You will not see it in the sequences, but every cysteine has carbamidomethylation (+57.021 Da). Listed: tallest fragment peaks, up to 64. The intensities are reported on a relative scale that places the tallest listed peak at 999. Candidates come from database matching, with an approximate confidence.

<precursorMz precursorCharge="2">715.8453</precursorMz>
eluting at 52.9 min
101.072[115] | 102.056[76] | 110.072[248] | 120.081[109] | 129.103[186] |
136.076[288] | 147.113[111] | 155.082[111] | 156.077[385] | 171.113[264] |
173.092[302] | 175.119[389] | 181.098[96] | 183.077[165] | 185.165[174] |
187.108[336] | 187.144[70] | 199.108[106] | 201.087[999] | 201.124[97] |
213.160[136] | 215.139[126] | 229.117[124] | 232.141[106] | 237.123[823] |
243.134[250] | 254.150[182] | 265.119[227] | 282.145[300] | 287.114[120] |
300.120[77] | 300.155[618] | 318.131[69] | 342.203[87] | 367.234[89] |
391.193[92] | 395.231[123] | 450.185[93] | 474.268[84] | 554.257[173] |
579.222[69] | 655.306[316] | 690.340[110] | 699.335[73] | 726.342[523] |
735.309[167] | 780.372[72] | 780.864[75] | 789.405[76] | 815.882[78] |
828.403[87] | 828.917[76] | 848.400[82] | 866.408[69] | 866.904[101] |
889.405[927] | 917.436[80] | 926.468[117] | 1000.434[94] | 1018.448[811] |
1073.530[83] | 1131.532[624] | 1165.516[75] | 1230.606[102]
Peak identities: 175.119 y1 | 554.257 y4 | 655.306 y5 | 726.342 y6 | 889.405 y7 | 1018.448 y8 | 1131.532 y9 | 1230.606 y10 | 201.087 b2 | 300.155 b3 | 1000.434 y8-H2O | 183.077 b2-H2O | 282.145 b3-H2O | 395.231 b4-H2O | 102.056 a1 | 173.092 a2 | 171.113 int(AV) | 185.165 int(VL-CO) | 213.160 int(VL) | 215.139 int(LE-CO) | 243.134 int(LE) | 342.203 int(VLE) | 136.076 imm. Y
Leading candidate: EAVLEYATSYER
Confidence in the match: 99%
Other contenders: nothing close
Chemical formula: C63H95N15O23; Intensity explained: 59%; Cleavages seen: 8 of 11; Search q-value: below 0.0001; Organism: Myxococcus xanthus; Residues whose order the peaks leave open: E1-A2, S9-E11

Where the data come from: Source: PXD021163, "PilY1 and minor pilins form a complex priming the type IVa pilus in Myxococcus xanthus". Sample species: Myxococcus xanthus DK 1622. Sample details: strain: DK1622 derivative. The digestion used trypsin. Instrument | Q Exactive.